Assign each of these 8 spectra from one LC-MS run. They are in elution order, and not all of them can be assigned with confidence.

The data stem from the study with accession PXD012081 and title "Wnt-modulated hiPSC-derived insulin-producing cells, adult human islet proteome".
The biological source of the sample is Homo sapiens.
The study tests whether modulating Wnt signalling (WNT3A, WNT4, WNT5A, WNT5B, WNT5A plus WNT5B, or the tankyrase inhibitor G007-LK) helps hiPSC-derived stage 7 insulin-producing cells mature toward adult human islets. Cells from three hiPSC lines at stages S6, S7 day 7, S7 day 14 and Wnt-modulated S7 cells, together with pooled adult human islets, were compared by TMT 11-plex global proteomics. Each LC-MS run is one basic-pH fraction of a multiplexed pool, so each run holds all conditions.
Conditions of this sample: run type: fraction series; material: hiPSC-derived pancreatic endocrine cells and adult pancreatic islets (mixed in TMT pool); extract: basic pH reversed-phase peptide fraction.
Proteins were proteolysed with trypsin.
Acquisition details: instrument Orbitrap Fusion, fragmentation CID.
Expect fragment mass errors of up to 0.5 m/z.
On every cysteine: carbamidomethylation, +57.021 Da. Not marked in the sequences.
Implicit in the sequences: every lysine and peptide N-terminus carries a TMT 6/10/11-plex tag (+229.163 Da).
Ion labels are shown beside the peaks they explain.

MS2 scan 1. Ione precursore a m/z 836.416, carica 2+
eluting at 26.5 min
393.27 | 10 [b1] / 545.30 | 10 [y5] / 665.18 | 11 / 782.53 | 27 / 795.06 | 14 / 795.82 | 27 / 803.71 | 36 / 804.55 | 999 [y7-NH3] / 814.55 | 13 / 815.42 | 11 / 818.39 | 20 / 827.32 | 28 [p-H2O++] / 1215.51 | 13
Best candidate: YTQQTM(ox)EEALGR
Reliability: 0.60
Runners-up: other 0.40

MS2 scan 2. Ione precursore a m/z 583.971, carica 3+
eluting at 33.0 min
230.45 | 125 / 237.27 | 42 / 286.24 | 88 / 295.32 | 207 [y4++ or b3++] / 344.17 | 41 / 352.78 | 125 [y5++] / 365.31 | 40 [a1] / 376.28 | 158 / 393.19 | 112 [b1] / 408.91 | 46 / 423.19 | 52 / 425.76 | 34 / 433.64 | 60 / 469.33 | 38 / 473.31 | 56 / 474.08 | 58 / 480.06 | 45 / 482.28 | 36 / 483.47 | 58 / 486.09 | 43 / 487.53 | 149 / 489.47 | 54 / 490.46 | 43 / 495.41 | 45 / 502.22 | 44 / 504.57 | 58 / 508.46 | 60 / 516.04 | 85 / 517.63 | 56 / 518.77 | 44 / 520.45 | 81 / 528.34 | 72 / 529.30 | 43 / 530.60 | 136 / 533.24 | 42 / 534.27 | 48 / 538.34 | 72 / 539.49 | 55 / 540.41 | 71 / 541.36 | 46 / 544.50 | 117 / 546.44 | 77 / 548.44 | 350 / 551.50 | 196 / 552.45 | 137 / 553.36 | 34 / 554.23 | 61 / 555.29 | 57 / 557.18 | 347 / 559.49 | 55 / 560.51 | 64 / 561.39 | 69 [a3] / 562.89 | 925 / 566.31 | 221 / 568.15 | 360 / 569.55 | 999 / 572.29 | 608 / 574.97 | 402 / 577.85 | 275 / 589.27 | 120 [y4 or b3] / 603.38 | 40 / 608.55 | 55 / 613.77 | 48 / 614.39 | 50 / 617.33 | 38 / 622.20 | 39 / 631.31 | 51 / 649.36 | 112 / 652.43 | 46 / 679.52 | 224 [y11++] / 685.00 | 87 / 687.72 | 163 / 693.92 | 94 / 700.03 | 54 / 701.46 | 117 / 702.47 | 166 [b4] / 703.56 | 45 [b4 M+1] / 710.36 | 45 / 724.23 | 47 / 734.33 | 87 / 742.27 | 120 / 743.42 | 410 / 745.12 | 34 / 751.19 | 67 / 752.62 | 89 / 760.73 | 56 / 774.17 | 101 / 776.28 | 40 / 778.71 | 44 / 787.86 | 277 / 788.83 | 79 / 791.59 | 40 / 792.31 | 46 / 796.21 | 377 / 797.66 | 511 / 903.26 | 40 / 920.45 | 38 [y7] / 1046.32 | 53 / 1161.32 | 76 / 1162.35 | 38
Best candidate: YPVIQTDDERER
Reliability: 0.99
Elemental formula: C72[13C]4H121N20[15N]O26 | Explained intensity: 9% | Backbone bonds with an ion: 4 of 11 | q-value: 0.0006 | Protein's organism: Homo sapiens

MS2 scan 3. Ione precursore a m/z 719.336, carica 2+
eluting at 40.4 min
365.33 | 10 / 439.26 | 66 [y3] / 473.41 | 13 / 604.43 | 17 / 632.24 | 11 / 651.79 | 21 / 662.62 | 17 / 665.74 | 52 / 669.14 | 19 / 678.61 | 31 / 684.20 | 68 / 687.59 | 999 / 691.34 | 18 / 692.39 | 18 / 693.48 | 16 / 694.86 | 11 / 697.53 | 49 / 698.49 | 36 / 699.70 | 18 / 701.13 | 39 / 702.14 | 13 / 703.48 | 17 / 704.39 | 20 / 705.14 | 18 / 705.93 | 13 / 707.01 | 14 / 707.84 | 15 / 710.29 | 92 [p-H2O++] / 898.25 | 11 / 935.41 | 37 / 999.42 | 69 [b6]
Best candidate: YM(ox)WGTDTYR
Reliability: 0.90
Elemental formula: C62[13C]4H93N14[15N]O19S | Explained intensity: 12% | Backbone bonds with an ion: 1 of 8 | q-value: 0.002 | Protein's organism: Homo sapiens

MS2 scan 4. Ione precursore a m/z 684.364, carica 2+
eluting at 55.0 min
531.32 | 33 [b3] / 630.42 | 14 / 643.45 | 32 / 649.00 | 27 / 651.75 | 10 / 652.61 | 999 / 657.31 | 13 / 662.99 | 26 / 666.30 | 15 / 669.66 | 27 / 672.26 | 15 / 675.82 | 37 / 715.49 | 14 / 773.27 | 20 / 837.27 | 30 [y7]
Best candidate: TSLPSPM(ox)FSR
Reliability: 0.60
Runners-up: other 0.40

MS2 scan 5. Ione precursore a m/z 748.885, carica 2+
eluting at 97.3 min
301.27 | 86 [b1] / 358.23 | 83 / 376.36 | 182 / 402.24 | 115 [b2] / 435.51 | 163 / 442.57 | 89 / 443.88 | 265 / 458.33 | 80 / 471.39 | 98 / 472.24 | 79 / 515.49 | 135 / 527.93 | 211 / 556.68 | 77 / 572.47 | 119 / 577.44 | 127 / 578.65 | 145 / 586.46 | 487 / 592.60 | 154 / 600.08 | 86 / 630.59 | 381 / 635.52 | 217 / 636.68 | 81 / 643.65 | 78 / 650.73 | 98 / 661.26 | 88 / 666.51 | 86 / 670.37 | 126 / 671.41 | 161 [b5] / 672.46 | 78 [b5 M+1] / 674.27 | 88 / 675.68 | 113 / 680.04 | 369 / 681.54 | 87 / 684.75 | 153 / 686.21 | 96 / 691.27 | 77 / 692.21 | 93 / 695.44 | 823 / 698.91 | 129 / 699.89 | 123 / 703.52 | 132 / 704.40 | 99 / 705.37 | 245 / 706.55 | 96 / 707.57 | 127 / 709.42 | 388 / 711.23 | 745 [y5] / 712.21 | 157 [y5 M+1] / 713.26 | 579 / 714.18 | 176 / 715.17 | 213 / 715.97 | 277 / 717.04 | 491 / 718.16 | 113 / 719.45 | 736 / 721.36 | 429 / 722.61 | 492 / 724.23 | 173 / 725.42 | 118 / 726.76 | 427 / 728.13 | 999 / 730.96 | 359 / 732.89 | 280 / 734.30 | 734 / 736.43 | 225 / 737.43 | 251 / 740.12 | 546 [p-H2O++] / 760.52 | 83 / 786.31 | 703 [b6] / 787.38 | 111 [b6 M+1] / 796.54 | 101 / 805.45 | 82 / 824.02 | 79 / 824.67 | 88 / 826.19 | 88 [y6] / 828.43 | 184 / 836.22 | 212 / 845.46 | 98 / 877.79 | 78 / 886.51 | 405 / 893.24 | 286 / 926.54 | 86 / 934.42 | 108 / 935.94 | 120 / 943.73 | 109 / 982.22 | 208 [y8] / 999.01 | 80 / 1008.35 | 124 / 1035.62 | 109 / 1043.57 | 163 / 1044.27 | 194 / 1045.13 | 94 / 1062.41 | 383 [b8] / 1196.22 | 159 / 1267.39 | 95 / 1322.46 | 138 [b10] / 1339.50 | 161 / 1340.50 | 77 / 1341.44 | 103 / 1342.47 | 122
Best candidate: ATIGVDFEMER
Reliability: 0.90
Elemental formula: C62[13C]4H106N15[15N]O21S | Explained intensity: 17% | Backbone bonds with an ion: 7 of 10 | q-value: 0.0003 | Protein's organism: Homo sapiens

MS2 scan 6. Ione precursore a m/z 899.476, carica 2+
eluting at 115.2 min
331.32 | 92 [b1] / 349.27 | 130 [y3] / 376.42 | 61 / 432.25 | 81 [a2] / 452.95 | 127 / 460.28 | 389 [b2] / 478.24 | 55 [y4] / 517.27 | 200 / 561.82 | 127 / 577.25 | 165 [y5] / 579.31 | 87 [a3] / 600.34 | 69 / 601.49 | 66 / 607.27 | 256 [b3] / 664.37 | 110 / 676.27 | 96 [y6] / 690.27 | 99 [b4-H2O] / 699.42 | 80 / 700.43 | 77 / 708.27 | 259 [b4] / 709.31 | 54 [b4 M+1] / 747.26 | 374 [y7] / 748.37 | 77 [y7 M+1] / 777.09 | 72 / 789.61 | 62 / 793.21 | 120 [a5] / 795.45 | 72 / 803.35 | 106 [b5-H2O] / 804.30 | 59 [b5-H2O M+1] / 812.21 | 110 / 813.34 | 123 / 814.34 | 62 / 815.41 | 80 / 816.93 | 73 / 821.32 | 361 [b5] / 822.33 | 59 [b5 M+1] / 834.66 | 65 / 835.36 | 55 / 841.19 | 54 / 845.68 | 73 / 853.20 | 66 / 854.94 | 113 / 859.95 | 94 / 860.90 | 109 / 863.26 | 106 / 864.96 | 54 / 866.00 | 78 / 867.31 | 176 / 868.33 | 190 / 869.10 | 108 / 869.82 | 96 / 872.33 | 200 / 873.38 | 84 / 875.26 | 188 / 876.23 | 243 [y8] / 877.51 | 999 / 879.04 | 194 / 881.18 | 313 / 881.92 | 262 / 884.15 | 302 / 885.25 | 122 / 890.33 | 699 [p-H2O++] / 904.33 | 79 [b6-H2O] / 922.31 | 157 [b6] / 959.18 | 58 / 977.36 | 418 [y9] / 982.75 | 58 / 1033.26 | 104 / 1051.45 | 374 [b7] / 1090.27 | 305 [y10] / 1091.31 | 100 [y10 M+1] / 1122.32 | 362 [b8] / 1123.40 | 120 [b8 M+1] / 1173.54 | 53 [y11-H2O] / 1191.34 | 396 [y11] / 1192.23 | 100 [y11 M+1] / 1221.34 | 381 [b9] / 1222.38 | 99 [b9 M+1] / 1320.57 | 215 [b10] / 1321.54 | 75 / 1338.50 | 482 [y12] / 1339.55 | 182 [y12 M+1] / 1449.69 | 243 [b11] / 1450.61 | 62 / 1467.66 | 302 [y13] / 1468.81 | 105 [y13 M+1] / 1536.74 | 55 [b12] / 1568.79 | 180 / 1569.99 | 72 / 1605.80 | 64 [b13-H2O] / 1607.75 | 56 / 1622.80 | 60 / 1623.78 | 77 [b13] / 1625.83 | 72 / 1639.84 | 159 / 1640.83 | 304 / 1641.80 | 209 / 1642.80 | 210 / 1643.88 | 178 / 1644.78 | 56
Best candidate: TEFTLTEAVVESSR
Reliability: 0.99
Elemental formula: C75[13C]4H129N18[15N]O28 | Explained intensity: 53% | Backbone bonds with an ion: 13 of 13 | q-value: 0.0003 | Protein's organism: Homo sapiens

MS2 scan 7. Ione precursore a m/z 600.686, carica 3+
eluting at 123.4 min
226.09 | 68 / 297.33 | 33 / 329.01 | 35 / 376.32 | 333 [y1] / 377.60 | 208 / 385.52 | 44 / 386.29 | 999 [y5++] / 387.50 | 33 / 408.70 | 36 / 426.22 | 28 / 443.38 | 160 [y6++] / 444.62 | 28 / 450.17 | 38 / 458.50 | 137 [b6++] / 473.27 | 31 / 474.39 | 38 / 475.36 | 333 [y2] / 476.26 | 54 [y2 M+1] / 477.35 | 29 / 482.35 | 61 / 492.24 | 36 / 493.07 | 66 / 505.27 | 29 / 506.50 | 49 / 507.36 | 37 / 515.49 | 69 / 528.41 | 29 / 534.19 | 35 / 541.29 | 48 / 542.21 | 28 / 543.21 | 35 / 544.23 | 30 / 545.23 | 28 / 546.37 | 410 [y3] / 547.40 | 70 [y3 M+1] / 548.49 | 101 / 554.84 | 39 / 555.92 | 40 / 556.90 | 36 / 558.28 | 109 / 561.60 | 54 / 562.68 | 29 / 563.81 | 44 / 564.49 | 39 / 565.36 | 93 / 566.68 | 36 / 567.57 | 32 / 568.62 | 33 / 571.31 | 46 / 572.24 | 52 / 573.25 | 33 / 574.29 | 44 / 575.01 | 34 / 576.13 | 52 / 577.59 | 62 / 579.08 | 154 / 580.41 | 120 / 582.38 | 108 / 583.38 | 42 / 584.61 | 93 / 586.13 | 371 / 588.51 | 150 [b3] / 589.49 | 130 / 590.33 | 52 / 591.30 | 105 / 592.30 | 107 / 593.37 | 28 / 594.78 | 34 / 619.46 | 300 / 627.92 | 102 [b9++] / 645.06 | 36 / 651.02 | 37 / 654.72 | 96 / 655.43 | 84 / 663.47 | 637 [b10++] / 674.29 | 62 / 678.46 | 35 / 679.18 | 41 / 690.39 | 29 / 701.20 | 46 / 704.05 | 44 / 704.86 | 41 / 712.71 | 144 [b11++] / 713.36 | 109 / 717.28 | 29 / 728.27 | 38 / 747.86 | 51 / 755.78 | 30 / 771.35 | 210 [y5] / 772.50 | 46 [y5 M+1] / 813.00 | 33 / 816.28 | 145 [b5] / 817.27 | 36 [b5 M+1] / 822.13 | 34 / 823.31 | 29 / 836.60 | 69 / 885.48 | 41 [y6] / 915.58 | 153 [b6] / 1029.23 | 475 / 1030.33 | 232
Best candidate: VCVLDVNPQAVK
Reliability: 0.99
Elemental formula: C74[13C]8H140N18[15N]2O22S | Explained intensity: 43% | Backbone bonds with an ion: 7 of 11 | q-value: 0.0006 | Protein's organism: Homo sapiens

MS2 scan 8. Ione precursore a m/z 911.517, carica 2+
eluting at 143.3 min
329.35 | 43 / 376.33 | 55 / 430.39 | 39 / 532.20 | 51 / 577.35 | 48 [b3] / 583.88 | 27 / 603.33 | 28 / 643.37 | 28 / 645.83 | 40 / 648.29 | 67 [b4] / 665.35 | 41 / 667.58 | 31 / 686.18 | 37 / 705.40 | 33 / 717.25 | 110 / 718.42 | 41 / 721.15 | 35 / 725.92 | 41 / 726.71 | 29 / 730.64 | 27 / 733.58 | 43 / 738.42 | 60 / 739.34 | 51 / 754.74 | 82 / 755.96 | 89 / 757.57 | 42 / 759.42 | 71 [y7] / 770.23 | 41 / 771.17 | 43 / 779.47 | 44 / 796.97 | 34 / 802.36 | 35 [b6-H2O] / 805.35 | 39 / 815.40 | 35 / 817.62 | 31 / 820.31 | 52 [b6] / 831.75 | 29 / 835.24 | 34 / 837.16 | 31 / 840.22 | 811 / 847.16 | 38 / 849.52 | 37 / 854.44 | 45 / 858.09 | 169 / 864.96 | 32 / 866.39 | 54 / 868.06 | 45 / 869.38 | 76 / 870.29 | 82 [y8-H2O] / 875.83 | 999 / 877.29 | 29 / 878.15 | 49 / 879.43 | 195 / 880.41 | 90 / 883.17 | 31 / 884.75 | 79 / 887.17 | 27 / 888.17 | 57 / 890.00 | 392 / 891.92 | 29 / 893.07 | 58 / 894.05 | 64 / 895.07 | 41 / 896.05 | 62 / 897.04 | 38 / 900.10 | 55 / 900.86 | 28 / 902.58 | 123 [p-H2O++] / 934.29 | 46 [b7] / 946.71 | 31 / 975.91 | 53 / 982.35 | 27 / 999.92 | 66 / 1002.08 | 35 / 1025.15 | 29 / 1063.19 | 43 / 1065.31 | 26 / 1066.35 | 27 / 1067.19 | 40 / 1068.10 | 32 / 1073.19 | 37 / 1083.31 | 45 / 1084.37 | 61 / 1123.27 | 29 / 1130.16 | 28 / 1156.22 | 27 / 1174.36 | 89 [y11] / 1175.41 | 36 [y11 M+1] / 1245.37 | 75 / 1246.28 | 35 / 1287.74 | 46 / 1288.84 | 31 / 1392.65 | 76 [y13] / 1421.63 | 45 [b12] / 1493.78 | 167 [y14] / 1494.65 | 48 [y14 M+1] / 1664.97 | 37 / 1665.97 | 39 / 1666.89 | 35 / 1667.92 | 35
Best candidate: VTFATANESSALLIR
Reliability: 0.90
Elemental formula: C78[13C]4H137N20[15N]O25 | Explained intensity: 14% | Backbone bonds with an ion: 8 of 14 | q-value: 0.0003 | Protein's organism: Homo sapiens